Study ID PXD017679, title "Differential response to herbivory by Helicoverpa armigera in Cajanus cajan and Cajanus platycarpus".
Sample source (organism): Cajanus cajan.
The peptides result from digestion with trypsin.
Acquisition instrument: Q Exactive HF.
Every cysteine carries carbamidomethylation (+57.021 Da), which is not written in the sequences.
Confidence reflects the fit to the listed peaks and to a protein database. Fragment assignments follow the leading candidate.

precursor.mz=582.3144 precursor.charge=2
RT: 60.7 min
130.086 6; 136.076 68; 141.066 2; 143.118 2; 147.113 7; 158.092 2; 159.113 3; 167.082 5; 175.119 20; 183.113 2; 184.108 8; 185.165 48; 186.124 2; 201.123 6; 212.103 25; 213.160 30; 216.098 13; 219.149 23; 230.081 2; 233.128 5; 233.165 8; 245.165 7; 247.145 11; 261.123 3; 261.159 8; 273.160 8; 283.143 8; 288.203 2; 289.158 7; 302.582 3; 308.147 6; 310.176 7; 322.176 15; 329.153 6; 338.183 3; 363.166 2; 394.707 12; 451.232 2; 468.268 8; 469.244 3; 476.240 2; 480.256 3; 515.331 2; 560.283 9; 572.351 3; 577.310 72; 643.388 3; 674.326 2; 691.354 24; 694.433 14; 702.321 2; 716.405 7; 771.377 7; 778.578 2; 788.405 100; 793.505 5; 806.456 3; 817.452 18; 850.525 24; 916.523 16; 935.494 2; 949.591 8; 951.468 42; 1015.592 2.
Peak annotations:
- 136.076: Imm-Y
- 158.092: y1-NH3
- 175.119: y1
- 184.108: int PN-CO
- 185.165: a2
- 212.103: int PN
- 213.160: b2
- 233.128: int YP-CO
- 261.123: int YP
- 289.158: y5(2+)
- 338.183: y2
- 394.707: y7(2+)
- 451.232: int PNPAA
- 476.240: y8(2+)
- 480.256: y4
- 560.283: y5-NH3
- 577.310: y5
- 674.326: y6-NH3
- 691.354: y6
- 771.377: y7-NH3
- 788.405: y7
- 951.468: y8
Potential peptides:
1. LVYPNPAAYR (99%)
Precursor mass error: +0.6 ppm; Matched intensity: 63%; Bonds covered: 7 of 9; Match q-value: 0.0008; From protein: Acetyl-CoA carboxylase (KK1_025241, A0A151SDE1); Protein's organism: Cajanus cajan